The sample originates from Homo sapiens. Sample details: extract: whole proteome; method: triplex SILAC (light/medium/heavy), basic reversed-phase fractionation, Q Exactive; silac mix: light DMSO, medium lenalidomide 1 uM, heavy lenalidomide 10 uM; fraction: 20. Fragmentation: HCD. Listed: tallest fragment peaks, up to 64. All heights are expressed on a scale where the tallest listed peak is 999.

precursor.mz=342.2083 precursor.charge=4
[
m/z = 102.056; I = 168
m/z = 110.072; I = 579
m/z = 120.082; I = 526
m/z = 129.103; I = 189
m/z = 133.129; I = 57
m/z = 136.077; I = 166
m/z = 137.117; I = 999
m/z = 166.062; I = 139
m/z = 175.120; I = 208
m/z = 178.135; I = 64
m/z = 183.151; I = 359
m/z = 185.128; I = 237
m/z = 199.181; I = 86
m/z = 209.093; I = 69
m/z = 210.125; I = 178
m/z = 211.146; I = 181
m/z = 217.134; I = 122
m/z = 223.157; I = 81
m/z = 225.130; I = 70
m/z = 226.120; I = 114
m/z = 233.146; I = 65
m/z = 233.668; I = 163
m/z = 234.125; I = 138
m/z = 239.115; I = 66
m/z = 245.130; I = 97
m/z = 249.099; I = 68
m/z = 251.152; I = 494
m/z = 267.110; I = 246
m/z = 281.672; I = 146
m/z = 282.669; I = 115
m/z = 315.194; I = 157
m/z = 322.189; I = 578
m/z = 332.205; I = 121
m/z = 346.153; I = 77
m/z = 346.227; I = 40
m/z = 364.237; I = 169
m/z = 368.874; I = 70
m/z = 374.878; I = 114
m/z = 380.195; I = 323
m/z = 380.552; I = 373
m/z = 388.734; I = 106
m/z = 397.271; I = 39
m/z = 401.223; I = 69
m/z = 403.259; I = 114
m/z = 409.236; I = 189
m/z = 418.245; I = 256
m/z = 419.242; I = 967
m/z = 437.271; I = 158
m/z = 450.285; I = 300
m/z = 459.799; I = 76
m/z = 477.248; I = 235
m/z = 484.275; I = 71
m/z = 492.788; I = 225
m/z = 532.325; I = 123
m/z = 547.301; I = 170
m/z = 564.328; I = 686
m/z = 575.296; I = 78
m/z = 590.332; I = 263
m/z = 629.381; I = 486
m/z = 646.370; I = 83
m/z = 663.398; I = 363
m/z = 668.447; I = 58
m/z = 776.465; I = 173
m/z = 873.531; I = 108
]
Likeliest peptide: LLHEPIVNKFR
Chance of being right: 0.99
Mods: none
Molecular formula: C64H104N18O15
Source protein: Pescadillo homolog (PES1, O00541)
Position in protein: 73-83
Protein's organism: Homo sapiens
Neutral mass: 1364.804 Da
Residues the ladder does not order: none
Identified fragments:
102.056 immonium E
110.072 immonium H
120.082 immonium F
175.120 y(1)
183.151 int(PI-CO)
199.181 a(2)
211.146 int(PI)
217.134 y(3)-NH3^2
223.157 int(LH-CO)
239.115 int(HE-CO)
249.099 int(HE-H2O)
251.152 int(LH)
267.110 int(HE)
282.669 y(4)^2
322.189 y(2)
332.205 y(5)^2
346.227 b(3)-H2O
364.237 b(3)
380.195 int(LHE)
380.552 y(9)^3
418.245 y(10)^3
437.271 y(7)^2
450.285 y(3)
477.248 int(LHEP)
492.788 y(8)-H2O^2
547.301 y(4)-NH3
564.328 y(4)
590.332 b(5)
646.370 y(5)-NH3
663.398 y(5)
873.531 y(7)